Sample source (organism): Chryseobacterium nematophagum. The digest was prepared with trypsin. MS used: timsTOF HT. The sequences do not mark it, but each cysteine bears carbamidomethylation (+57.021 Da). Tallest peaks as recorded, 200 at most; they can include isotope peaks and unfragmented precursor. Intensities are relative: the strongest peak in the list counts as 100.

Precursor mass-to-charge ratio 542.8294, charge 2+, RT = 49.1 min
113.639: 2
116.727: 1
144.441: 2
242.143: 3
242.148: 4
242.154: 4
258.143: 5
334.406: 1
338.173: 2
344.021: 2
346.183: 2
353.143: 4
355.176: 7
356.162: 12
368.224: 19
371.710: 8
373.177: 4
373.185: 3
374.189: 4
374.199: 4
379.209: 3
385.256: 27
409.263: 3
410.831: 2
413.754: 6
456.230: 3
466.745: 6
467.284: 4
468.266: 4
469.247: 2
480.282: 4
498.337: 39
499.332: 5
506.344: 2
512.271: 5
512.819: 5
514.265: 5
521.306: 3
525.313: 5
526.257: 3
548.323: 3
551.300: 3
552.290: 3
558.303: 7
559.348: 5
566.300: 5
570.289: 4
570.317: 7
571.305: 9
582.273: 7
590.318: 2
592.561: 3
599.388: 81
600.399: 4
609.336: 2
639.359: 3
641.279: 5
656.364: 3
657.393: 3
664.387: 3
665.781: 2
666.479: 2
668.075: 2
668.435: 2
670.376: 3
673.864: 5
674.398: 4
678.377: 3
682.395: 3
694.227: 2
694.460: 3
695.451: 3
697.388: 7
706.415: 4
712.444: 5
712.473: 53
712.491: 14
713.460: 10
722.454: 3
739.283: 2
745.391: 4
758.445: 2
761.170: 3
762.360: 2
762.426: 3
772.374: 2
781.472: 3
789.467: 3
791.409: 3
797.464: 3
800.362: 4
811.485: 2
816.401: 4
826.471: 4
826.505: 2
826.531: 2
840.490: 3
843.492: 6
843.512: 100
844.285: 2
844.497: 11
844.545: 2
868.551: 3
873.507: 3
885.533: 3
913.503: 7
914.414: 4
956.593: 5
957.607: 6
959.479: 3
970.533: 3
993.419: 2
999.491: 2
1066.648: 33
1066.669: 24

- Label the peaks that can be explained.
  385.256  y3 +PIR
498.337  y4 +I
599.388  y5 +T
712.473  y6 +L
843.512  y7 +M
956.593  y8 +L
242.148  b2 +QL
373.185  b3 +M
797.464  b7
368.224  y3-NH3
694.460  y6-H2O
695.451  y6-NH3
826.471  y7-NH3
413.754  y7-NH3(2+)
355.176  b3-H2O
356.162  b3-NH3
468.266  b4-H2O
469.247  b4-NH3
570.289  b5-NH3
682.395  b6-H2O

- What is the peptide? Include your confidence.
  {"QLMLTIPIR": 0.99}

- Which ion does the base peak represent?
  mz=843.512; ion=y7; description=the last 7 residues (MLTIPIR), charge 1+

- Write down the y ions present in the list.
  y3, y4, y5, y6, y7 and y8.

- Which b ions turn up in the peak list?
  b2, b3 and b7.

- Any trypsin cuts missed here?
  Zero.